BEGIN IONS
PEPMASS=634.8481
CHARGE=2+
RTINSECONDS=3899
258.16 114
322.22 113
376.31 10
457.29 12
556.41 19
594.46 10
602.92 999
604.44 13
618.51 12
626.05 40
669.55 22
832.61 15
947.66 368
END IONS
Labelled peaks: 322.22 = y2, 556.41 = b3, 626.05 = parent-H2O++, 669.55 = b4, 832.61 = b5, 947.66 = b6
Top candidate: (+229.16)-NIVLYDM(+15.99)R
Estimated probability: 0.99
Molecular formula: C53[13C]4H94N13[15N]O16S | Mass error: +1.5 ppm | Intensity explained: 33% | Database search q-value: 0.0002 | Protein match: DDB1- and CUL4-associated factor 13 (DCAF13, Q9NV06) | Protein's organism: Homo sapiens | Order taken from the database: N1-V3, M7-R8

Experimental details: This sample is of Homo sapiens origin. Sample conditions: run type: fraction series; strain: Jurkat; material: cells; health: T-cell acute lymphoblastic leukemia cell line; time: 4 hours; tmt channels: vehicle (DMSO) x3, ALV1 1 µM, ALV2 1 µM; fraction: 21. Enzymatic digestion was performed using trypsin. The instrument in this experiment was Orbitrap Fusion Lumos; ions were fragmented by CID. Fragment m/z values are accurate only to about 0.5.